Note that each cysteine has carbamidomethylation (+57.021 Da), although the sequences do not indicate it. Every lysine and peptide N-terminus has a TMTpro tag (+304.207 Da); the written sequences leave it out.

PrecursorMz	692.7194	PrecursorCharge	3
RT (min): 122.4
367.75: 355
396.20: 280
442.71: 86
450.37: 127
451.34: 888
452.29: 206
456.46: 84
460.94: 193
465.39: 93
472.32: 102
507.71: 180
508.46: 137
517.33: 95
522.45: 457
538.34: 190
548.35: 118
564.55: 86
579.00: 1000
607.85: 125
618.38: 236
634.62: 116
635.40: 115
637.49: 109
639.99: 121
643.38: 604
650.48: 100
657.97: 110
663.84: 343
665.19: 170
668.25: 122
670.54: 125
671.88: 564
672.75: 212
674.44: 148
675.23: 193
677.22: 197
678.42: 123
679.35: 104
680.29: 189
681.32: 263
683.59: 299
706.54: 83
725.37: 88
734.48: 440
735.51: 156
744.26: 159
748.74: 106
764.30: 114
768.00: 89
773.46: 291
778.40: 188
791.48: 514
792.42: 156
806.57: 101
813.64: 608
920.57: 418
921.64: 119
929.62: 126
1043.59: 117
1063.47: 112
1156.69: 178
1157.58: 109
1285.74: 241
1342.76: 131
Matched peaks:
m/z 451.34: y1 +K
m/z 637.49: y3 +DA
m/z 734.48: y4 +P
m/z 367.75: y4²⁺
m/z 791.48: y5 +G
m/z 920.57: y6 +E
m/z 460.94: y6²⁺
m/z 517.33: y7²⁺ +I
m/z 681.32: y10²⁺ +DVN
m/z 618.38: b3 +VDV
m/z 929.62: b6 +PDV
m/z 1043.59: b7 +N
m/z 1156.69: b8 +I
m/z 579.00: b8²⁺
m/z 1285.74: b9 +E
m/z 643.38: b9²⁺
m/z 1342.76: b10 +G
m/z 671.88: b10²⁺
m/z 813.64: b13²⁺ +PDA
m/z 773.46: y5-H2O
m/z 634.62: b9-H2O²⁺
m/z 522.45: y2 or b7²⁺
m/z 452.29: y1 13C
m/z 735.51: y4 13C
m/z 792.42: y5 13C
m/z 921.64: y6 13C
m/z 1157.58: b8 13C
Best match: VDVPDVNIEGPDAK, 0.99
PTMs: only the fixed ones; Calculated monoisotopic mass: 2075.1396 Da; Precursor error: -1.5 ppm; Explained intensity: 62%; Precursor neutral mass: 2075.136 Da; Specificity: one end was not made by the enzyme; Order not fixed by the main ion series: V1-V3, D5-V6, D12-A13

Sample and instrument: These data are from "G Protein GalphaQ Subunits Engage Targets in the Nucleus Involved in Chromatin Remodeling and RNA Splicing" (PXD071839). Material from Homo sapiens was analysed. Enzyme: trypsin. Spectra were recorded on Orbitrap Fusion using CID fragmentation. Fragment m/z values are accurate only to about 0.5.